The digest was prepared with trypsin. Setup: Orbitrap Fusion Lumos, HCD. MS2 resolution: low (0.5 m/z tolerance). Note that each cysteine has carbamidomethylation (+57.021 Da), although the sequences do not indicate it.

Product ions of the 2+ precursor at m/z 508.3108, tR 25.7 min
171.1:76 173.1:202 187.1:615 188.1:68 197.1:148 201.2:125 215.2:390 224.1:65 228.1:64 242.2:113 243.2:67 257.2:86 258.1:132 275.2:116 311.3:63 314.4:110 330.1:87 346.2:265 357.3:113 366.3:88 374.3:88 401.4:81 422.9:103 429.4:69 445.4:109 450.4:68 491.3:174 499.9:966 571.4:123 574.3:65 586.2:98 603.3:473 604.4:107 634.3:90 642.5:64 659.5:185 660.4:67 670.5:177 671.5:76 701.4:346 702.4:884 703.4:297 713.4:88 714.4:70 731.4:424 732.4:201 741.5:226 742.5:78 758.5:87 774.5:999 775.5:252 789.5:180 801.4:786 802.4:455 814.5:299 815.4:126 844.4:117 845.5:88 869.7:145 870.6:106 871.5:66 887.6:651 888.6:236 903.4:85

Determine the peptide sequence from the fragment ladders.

The neutral mass is 1014.607 Da for the 2+ precursor at m/z 508.3108.

y ions, from the C-terminus, starting at water plus a proton (19.018):
y2 275.2: +256.2 = a mass that would fit K/Q + K/Q
y3 346.2: +71.0 = A
y4 445.4: +99.2 = V
y6 659.5: +214.1 = a gap (could be D + V, or L/I + T, in either order)
y7 774.5: +115.0 = D
y8 887.6: +113.1 = L/I
Delta mass, final y ion to intact peptide (MH+): 128.0 = K/Q

Take a proton (1.007) as the start and read the b series from the N-terminus:
b2 242.2: +241.2 = a gap (could be K/Q + L/I, in either order)
b3 357.3: +115.1 = D
b5 571.4: +214.1 = a gap (could be D + V, or L/I + T, in either order)
b6 670.5: +99.1 = V
b7 741.5: +71.0 = A
Gap from the last b ion to MH+ - H2O: 256.1 = a mass that would fit K/Q + K/Q

That gives (K/Q)LD[214.1]VA[256.2]; these steps do not settle the rest. Mass does not tell L from I, so L stands for either.

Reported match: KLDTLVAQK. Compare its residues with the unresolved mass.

Gap 214.1 -> TL (214.132)
Gap 256.2 -> QK (256.154)
Peptide mass: 1014.607 Da (calculated).

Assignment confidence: very high
Assigned peaks: y2 +QK at 275.2 | y3 +A at 346.2 | y4 +V at 445.4 | y6 +TL at 659.5 | y7 +D at 774.5 | y8 +L at 887.6 | b2 +KL at 242.2 | b3 +D at 357.3 | b5 +TL at 571.4 | b6 +V at 670.5 | b7 +A at 741.5 | y2-H2O at 257.2 | b2-H2O at 224.1 | y6 isotope at 660.4 | b6 isotope at 671.5 | b7 isotope at 742.5 | y7 isotope at 775.5 | y8 isotope at 888.6